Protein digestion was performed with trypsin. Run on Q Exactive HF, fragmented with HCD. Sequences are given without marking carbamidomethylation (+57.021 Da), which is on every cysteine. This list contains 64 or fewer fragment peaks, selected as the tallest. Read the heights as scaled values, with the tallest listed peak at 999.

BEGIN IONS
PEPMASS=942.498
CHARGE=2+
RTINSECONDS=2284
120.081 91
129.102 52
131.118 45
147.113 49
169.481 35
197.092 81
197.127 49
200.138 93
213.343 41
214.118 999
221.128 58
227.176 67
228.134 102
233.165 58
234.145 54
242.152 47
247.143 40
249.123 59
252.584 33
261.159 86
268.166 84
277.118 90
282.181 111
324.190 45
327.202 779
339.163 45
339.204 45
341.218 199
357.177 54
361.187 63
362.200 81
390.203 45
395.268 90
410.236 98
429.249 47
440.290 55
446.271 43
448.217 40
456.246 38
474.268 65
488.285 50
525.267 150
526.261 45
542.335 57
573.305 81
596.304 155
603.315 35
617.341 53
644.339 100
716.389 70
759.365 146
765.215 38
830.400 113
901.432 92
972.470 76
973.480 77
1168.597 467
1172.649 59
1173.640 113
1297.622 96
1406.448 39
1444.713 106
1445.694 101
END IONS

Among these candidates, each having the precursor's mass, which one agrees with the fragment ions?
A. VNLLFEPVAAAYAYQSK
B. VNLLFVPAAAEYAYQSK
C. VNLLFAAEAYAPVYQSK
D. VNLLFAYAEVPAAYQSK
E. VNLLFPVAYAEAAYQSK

The answer is VNLLFEPVAAAYAYQSK, option A.

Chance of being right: 99%
Interpreted peaks: 147.113 y1, 234.145 y2, 362.200 y3, 525.267 y4, 596.304 y5, 759.365 y6, 830.400 y7, 901.432 y8, 972.470 y9, 1168.597 y11, 1297.622 y12, 1444.713 y13, 214.118 b2, 327.202 b3, 440.290 b4, 716.389 b6, 129.102 y1-H2O, 197.092 b2-NH3, 197.127 int PV, 200.138 int NL-CO, 227.176 int LL, 228.134 int NL, 233.165 int LF-CO, 242.152 int VAA, 249.123 int FE-CO, 261.159 int LF, 268.166 int PVA, 277.118 int FE, 339.204 int PVAA, 341.218 int NLL, 390.203 int LFE, 410.236 int PVAAA, 488.285 int NLLF, 573.305 int PVAAAY, 120.081 imm F, 973.480 y9 isotope